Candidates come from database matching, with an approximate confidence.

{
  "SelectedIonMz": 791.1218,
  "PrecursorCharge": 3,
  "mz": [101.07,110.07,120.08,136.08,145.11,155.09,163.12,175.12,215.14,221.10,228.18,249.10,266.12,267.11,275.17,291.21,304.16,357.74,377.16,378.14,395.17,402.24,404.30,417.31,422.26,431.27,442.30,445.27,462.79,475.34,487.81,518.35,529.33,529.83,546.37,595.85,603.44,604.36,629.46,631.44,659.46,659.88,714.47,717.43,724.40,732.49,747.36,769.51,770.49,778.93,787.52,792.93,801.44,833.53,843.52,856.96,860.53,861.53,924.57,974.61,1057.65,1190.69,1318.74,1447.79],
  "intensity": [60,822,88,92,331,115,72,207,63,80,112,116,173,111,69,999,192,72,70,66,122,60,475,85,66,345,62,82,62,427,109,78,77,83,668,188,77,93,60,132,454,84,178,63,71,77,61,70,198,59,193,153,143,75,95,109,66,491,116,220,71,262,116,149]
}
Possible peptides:
- (itraq4)-K(itraq4)TLTEITDQEHQIAALK(itraq4), probability 0.99
Modifications: an iTRAQ 4-plex tag on the N-terminus, an iTRAQ 4-plex tag on K1 and an iTRAQ 4-plex tag on K17
Mass error: -2.0 ppm
Bond coverage: 15 of 16
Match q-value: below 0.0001
What each peak is:
291.21: y1+
404.30: y2+
475.34: y3+
546.37: y4+
659.46: y5+
787.52: y6+
924.57: y7+
462.79: y7++
417.31: b1+
518.35: b2+
631.44: b3+
732.49: b4+
861.53: b5+
431.27: b5++
974.61: b6+
487.81: b6++
1190.69: b8+
595.85: b8++
1318.74: b9+
659.88: b9++
1447.79: b10+
724.40: b10++
792.93: b11++
856.96: b12++
770.49: y6-NH3+
714.47: b4-H2O+
357.74: b4-H2O++
843.52: b5-H2O+
422.26: b5-H2O++
1057.65: b7-H2O+
529.33: b7-H2O++
603.44: a3+
833.53: a5+
215.14: internal TL
249.10: internal EH-H2O
266.12: internal HQ
267.11: internal EH
377.16: internal QEH-H2O
395.17: internal QEH
101.07: imm Q
110.07: imm H
145.11: whole tag
529.83: b7-H2O++ 13C

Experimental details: Sample source (organism): Mus musculus. Experimental condition: material: sperm; itraq mix: Cmtm4 knockout and wild type. Proteins were proteolysed with trypsin. Instrument = Q Exactive.